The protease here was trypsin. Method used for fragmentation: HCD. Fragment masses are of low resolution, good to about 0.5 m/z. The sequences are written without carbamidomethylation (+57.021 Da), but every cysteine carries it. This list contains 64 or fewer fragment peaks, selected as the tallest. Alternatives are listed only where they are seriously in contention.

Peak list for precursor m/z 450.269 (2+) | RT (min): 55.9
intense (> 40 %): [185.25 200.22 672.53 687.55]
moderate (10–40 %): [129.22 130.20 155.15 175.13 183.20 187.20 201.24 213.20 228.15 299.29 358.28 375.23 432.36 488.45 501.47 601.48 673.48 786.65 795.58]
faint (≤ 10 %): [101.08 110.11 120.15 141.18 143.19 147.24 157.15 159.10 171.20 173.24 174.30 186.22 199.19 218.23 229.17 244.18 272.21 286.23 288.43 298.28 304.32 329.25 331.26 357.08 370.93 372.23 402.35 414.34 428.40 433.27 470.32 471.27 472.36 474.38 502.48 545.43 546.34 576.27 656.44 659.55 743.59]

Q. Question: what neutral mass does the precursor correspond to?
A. Neutral mass: 898.523 Da; formula: (m/z − 1.00728) × 2.

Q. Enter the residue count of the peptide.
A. It has 8 residues.

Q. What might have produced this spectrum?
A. LNAEALLR
Estimated confidence: good
Alternative assignments: VAQIIAER, speculative
More than one sequence is compatible with the scan.

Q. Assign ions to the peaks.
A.
157.15,y_1-H2O+
175.13,y_1+
200.22,a_2+
228.15,b_2+
288.43,y_2+
299.29,b_3+
428.40,b_4+
472.36,y_4+
601.48,y_5+
672.53,y_6+
673.48,y_6+ 13C
786.65,y_7+

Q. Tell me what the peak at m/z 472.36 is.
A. mz=472.36; ion=y_4+; description=the last 4 residues (ALLR), charge 1+

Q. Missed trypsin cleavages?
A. Missed sites: 0.

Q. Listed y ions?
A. y1, y2, y4, y5, y6 and y7.